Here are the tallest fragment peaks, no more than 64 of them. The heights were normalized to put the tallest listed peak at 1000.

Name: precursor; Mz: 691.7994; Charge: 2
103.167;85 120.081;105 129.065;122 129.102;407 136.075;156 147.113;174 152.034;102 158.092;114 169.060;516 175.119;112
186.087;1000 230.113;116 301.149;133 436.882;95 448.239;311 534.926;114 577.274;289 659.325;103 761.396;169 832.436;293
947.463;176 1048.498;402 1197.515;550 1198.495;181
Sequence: GQC(+45.99)TDAALESVDK, probability 99%
Chemical formula: C54H91N15O23S2
Monoisotopic mass: 1381.5854 Da
Matched intensity: 76%
Backbone bonds with an ion: 8 of 12
Precursor neutral mass: 1381.584 Da
Residues the ladder does not order: G1-Q2, A7-L8, S10-D12
Assigned peaks:
129.102: y1-H2O
147.113: y1
158.092: a2
169.060: b2-NH3
186.087: b2
448.239: y4
577.274: y5
761.396: y7
832.436: y8
947.463: y9
1048.498: y10
1197.515: y11

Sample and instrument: Species sampled: Saccharomyces cerevisiae. The sample: material: whole cell lysate, affinity pulldown eluate; medium: YPD; time: mid-exponential phase. The protease used was trypsin. The instrument was Q Exactive.